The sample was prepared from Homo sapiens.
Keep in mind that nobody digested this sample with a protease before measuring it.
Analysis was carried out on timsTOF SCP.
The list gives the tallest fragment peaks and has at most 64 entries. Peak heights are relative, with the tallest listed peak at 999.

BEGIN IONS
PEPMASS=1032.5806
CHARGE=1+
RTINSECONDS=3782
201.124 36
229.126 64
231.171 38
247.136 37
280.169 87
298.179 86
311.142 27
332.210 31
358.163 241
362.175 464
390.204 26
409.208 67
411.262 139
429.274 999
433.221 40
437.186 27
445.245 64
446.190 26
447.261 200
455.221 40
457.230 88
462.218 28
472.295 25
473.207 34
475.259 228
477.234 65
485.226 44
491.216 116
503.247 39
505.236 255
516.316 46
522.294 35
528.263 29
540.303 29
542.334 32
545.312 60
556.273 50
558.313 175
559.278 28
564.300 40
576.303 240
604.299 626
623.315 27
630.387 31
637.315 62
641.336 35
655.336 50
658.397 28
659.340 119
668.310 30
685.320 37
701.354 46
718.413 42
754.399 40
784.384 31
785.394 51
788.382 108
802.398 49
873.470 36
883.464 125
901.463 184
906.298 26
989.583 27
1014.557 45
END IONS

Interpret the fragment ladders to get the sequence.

Precursor (1+) at m/z 1032.5806: neutral mass 1031.573 Da.

From the C-terminus, the y series, with water plus one proton (19.018) as its origin:
y2 231.171: +212.153 = a gap (could be L/I + V, in either order)
y3 332.210: +101.039 = T
y4 429.274: +97.064 = P
y5 558.313: +129.039 = E
What is left from the last y ion to MH+: 474.27 = residues not identified by this step

b ions read from the N-terminal end; the starting point is a proton (1.007):
b2 247.136: +246.129 = a gap (could be F + V, in either order)
b3 362.175: +115.039 = D
b4 475.259: +113.084 = L/I
b5 604.299: +129.040 = E
b6 701.354: +97.055 = P
b7 802.398: +101.044 = T
b8 901.463: +99.065 = V
Difference between MH+ less water and the last b ion: 113.11 = L/I

That gives [gap 246.129]DLEPTVL; these steps do not settle the rest. Mass does not tell L from I, so L stands for either.

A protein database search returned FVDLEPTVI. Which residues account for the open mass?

FV accounts for the 246.129 gap (calc. 246.137).
The peptide's calculated mass is 1031.554 Da.

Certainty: high
What each peak is:
m/z 201.12: internal TV
m/z 231.17: y2
m/z 247.14: b2
m/z 280.17: internal PTV-H2O
m/z 298.18: internal PTV
m/z 332.21: y3
m/z 358.16: internal DLE
m/z 362.18: b3
m/z 411.26: y4-H2O
m/z 429.27: y4
m/z 447.26: a4
m/z 455.22: internal DLEP
m/z 457.23: b4-H2O
m/z 475.26: b4
m/z 540.30: y5-H2O
m/z 558.31: y5
m/z 576.30: a5
m/z 604.30: b5
m/z 701.35: b6
m/z 784.38: b7-H2O
m/z 802.40: b7
m/z 873.47: a8
m/z 883.46: b8-H2O
m/z 901.46: b8
m/z 1014.56: prec-H2O